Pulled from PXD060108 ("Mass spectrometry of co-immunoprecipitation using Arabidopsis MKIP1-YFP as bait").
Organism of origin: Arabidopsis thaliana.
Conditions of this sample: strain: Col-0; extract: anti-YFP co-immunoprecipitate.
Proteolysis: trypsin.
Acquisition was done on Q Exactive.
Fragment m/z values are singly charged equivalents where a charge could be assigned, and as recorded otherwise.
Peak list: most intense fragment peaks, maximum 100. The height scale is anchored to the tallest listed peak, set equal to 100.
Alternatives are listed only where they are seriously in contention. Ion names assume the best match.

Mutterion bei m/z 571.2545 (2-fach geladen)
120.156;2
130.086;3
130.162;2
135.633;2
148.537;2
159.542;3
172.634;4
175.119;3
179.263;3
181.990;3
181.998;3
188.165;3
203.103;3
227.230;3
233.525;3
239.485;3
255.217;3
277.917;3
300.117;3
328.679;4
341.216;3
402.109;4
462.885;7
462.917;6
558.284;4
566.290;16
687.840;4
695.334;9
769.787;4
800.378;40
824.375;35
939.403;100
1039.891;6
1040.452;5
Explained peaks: 175.119 (y1 +R), 566.290 (y4 +IYD), 695.334 (y5 +E), 824.375 (y6 +E), 939.403 (y7 +D), 1040.452 (y8 +T), 203.103 (b2 +TT), 300.117 (b3-H2O)
Likeliest peptide: TTDEEIYDR 0.99
Modifications: none
Theoretical neutral mass: 1140.4935 Da
Mass error: +0.8 ppm
Backbone bonds with an ion: 6 of 8
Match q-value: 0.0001
Neutral mass: 1140.494 Da
Residues the ladder does not order: I6-D8